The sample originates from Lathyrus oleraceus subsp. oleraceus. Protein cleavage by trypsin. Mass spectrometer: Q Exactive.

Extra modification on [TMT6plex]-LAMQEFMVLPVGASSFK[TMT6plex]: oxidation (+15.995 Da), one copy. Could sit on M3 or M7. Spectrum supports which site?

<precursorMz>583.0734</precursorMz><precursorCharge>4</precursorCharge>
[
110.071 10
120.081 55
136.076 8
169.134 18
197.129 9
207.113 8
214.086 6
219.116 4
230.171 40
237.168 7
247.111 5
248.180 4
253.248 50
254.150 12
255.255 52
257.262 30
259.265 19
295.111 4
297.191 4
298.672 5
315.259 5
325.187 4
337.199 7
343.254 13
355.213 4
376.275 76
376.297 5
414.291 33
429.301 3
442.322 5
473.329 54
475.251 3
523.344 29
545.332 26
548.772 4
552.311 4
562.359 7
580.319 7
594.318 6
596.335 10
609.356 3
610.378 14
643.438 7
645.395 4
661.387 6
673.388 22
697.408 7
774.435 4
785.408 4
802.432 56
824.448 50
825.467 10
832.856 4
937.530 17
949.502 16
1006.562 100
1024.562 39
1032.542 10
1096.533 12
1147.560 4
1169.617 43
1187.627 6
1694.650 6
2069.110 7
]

So it is M7: [TMT6plex]-LAMQEFM[Oxidation]VLPVGASSFK[TMT6plex]. The ion evidence from b3 at 545.332, b4 at 673.388 and b5 at 802.432 matches a modified M7 and not a modification on M3.

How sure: 99%
Peaks accounted for: 120.081 Imm-F | 230.171 cleaved tag | 254.150 PVG internal | 315.259 a1 | 325.187 PVGA internal | 343.254 b1 | 376.275 y1 | 414.291 b2 | 523.344 y2 | 545.332 b3 | 610.378 y3 | 645.395 a4 | 673.388 b4 | 697.408 y4 | 774.435 a5 | 785.408 b5-NH3 | 802.432 b5 | 825.467 y6 | 949.502 b6 | 1032.542 b7-CH4SO | 1096.533 b7